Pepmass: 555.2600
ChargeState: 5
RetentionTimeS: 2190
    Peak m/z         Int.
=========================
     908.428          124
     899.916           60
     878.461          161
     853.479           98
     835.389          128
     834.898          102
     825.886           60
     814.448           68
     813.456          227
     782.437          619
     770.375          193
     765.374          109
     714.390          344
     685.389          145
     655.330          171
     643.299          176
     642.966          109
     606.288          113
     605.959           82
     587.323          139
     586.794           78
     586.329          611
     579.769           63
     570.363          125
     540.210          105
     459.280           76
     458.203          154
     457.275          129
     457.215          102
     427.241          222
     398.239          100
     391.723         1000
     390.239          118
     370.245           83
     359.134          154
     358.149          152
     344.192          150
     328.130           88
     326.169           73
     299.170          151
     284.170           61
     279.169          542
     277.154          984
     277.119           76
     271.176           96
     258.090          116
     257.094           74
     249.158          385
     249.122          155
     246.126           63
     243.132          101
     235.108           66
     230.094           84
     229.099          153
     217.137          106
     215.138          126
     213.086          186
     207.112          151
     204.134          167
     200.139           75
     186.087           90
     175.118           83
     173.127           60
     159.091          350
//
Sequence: N[+0.9840]GWVPC[+57.0215]LEFETEHGFVYREHHK
ID confidence: more likely than not, 80%
Neutral mass: 2771.264 Da
Fragment annotation:
imm W: 159.091
y12^2: 770.375
y10^2: 655.330
b3: 359.134
b4: 458.203
y14^2: 908.428
y13^2: 834.898
y14^3: 605.959
y9^2: 586.794
y2: 284.170
y13-H2O^2: 825.886
y14-NH3^2: 899.916

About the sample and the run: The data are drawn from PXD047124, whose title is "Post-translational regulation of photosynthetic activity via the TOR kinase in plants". Source species: Nicotiana benthamiana. The study asks how TOR kinase regulates the chloroplast ppGpp synthase RSH3. Proteomic runs in Nicotiana benthamiana leaves test proximity labelling of proteins by TurboID-LST8 against a TurboID-YFP control (with or without co-expressed RSH3-GFP, 30 min or 2 h biotin). They also map phosphosites on immunoprecipitated RSH3 N-terminal region-GFP after TOR inhibition with AZD-8055 or a mock control. Protein cleavage by trypsin. Data were collected with HCD fragmentation on Q Exactive.